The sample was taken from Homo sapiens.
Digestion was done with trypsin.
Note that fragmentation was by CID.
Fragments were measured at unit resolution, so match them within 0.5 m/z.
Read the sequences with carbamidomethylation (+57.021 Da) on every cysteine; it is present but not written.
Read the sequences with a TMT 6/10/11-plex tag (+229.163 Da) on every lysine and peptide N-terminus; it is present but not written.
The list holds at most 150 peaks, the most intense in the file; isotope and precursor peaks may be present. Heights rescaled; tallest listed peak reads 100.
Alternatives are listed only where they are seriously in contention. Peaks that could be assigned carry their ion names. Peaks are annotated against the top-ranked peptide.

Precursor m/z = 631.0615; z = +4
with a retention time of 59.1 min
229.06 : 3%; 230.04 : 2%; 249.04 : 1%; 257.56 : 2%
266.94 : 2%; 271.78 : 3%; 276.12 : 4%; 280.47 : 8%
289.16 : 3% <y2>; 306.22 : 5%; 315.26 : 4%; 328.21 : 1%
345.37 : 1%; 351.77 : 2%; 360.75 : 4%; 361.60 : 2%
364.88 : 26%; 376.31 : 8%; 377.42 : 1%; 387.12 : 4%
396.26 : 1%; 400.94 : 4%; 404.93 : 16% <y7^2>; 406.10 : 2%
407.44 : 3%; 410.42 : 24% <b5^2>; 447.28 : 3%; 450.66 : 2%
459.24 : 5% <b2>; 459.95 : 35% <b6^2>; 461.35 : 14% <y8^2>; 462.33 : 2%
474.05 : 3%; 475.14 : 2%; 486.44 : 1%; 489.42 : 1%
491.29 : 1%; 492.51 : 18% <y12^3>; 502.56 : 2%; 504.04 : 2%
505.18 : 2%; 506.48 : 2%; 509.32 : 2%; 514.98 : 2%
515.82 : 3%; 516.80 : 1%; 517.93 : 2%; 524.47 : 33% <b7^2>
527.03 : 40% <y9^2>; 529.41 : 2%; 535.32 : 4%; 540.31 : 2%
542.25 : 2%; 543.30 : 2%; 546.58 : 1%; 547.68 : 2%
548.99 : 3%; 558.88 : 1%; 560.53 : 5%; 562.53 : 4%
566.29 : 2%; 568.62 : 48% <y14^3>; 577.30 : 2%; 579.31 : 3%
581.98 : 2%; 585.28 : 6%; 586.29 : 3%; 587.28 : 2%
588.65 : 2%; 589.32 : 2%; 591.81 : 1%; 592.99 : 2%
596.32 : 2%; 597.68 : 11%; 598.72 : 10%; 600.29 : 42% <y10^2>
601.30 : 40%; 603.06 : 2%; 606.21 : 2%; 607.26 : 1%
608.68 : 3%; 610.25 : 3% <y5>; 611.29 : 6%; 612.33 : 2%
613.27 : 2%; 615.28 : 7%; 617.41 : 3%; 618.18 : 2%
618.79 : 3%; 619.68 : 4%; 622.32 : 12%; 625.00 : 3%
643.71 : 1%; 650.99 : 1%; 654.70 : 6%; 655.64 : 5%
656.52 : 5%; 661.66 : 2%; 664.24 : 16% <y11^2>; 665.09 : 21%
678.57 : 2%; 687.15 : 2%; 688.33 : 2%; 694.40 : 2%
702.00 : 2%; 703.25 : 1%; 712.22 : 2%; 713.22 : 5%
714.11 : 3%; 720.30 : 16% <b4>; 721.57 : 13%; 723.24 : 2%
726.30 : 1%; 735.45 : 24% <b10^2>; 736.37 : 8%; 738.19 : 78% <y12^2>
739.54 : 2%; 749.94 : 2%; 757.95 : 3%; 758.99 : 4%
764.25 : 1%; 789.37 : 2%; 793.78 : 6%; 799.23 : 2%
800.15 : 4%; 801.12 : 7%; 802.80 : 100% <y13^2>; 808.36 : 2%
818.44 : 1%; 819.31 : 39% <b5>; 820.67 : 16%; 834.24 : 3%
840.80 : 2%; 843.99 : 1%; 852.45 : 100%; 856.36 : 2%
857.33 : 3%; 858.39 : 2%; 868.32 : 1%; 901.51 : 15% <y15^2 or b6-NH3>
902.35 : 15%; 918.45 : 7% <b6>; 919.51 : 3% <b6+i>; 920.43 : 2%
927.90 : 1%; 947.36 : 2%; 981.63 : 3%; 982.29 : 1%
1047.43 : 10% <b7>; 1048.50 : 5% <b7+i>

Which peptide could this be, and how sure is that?
  DNTCVVEFQFMLPTSHPNR (prob. 0.99)